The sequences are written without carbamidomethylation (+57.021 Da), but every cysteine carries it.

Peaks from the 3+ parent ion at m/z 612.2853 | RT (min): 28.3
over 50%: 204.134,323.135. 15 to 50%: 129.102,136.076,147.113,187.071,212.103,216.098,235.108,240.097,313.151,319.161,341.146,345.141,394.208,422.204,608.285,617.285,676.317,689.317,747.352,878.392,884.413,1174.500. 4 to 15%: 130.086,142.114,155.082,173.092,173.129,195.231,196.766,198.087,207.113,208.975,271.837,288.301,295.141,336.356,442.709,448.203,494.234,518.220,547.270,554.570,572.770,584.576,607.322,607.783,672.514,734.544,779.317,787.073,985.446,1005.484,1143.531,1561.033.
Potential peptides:
  EGATVYATGTHAEVEDGK (near certain)
Mods: none
Calculated monoisotopic mass: 1833.8381 Da
Bond coverage: 12 of 17
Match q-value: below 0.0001
Observed mass: 1833.834 Da
Residues whose order the peaks leave open: E1-G2, A3-V5, T8-T10
Fragment ions:
129.102 y1-H2O
130.086 y1-NH3
136.076 imm Y
147.113 y1
155.082 int(AT-H2O)
173.092 int(AT)
187.071 b2
204.134 y2
207.113 int(YA-CO)
235.108 int(YA)
240.097 b3-H2O
319.161 y3
341.146 b4-H2O
442.709 y8++
448.203 y4
547.270 y5
607.783 y12++
676.317 y6
689.317 y13++
747.352 y7
884.413 y8
1143.531 y11

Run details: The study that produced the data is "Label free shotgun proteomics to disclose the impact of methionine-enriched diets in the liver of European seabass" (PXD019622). Sample species: Dicentrarchus labrax. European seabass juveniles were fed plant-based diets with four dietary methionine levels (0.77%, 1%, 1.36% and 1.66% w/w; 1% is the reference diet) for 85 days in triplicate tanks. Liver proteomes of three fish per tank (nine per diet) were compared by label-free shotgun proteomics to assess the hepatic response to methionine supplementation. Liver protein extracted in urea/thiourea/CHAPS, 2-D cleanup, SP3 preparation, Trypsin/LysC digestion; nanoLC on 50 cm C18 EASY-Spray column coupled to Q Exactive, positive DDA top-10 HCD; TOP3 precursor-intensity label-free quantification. The sample: material: liver; time: 85 days of feeding. Protease: trypsin. Spectrometer: Q Exactive.